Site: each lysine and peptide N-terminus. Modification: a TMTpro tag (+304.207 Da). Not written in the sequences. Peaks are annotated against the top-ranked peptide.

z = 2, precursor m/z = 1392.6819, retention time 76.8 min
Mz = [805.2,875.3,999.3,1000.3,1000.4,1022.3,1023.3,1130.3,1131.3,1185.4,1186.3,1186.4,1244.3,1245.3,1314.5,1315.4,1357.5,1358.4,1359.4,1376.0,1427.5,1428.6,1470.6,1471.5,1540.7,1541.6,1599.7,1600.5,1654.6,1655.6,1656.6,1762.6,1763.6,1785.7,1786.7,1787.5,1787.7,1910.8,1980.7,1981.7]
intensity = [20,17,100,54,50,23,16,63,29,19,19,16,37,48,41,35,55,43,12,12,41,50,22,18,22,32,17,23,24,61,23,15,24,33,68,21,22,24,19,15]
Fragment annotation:
999.3  y8+
1130.3  y9+
1357.5  y11+
1000.3  y8+ iso1
1358.4  y11+ iso1
1427.5  b9+
1314.5  b8+
1244.3  y10+
1315.4  b8+ iso1
1785.7  b12+
1131.3  y9+ iso1
1654.6  b11+
1022.3  b6+
1470.6  y12+
1540.7  b10+
1185.4  b7+
1980.7  y16+
1471.5  y12+ iso1
1599.7  y13+
875.3  b5+
1023.3  b6+ iso1
1762.6  y14+
1981.7  y16+ iso1
Interpretation: EQQNAFYEILNMPNLNEEQR, high
Mods: only the fixed ones | Theoretical neutral mass: 2783.3509 Da | Share of listed intensity explained: 59% | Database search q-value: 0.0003 | Species: Staphylococcus aureus | Precursor neutral mass: 2783.349 Da | Residues the ladder does not order: E1-N4, P13-R20

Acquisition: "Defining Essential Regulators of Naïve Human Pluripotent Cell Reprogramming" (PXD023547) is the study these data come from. The sample originates from Homo sapiens. The protein sample was treated with trypsin for digestion. Fragment spectra were generated by CID and measured on Orbitrap Fusion Lumos. MS2 resolution: low (0.5 m/z tolerance).